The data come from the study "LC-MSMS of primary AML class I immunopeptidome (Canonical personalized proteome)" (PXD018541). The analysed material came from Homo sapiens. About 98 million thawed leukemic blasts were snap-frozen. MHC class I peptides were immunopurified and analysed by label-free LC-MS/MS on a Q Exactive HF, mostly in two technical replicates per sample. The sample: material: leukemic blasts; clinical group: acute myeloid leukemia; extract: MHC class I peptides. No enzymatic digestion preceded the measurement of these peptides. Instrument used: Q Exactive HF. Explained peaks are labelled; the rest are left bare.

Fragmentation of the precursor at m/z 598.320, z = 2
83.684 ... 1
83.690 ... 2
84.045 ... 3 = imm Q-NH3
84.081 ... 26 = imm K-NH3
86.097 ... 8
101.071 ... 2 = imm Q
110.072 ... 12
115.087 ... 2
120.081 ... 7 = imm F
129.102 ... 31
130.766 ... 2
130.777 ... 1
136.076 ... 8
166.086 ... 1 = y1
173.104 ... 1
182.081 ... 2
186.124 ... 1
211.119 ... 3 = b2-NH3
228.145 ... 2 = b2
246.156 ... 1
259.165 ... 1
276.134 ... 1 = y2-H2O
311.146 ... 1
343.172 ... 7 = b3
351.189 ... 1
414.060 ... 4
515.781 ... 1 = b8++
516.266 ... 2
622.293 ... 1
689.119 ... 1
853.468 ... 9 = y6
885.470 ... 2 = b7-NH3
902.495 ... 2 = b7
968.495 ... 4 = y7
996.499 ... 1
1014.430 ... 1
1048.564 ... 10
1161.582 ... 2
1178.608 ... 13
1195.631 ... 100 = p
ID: ARDKRFQQF
ID confidence: high
Mods: none
Explained intensity: 61%
Backbone bonds with an ion: 4 of 8
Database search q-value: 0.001
Protein's organism: Homo sapiens